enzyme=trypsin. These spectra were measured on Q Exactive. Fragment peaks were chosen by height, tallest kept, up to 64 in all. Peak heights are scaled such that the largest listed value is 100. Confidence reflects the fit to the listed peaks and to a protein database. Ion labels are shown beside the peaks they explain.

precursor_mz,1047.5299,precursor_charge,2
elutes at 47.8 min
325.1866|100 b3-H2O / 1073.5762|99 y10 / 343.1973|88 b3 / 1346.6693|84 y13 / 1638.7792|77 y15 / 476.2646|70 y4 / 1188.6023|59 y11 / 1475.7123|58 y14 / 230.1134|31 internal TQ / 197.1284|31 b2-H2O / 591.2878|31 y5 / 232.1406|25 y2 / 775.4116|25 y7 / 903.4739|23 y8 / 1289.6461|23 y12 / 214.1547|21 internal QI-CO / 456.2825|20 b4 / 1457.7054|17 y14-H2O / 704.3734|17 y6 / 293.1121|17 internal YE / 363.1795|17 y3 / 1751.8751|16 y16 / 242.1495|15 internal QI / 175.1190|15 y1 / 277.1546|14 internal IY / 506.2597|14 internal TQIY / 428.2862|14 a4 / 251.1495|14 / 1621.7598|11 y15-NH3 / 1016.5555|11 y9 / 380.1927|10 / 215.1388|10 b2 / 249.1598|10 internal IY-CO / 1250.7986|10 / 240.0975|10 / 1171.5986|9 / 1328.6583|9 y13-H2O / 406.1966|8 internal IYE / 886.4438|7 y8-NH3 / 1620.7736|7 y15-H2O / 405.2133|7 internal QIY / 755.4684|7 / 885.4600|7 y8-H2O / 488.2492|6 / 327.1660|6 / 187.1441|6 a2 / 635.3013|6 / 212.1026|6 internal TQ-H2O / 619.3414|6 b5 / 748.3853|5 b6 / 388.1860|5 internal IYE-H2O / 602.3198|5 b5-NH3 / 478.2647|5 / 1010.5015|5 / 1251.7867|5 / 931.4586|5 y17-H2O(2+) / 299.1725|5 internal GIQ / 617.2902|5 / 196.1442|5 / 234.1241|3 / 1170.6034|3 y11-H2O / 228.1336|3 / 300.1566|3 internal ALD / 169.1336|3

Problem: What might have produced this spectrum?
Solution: ITQIYEGTN(deam)GIQALDLMGR (secure, 99%)

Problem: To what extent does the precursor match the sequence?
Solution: The mass error is -0.5 ppm, as the calculated m/z is 1047.5304.

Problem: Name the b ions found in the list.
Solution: b2, b3, b4, b5 and b6.

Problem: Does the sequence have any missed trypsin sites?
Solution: The peptide contains none.

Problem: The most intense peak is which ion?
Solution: Peak at m/z 325.1866, assigned b3-H2O: the first 3 residues (ITQ), charge 1+ after loss of water.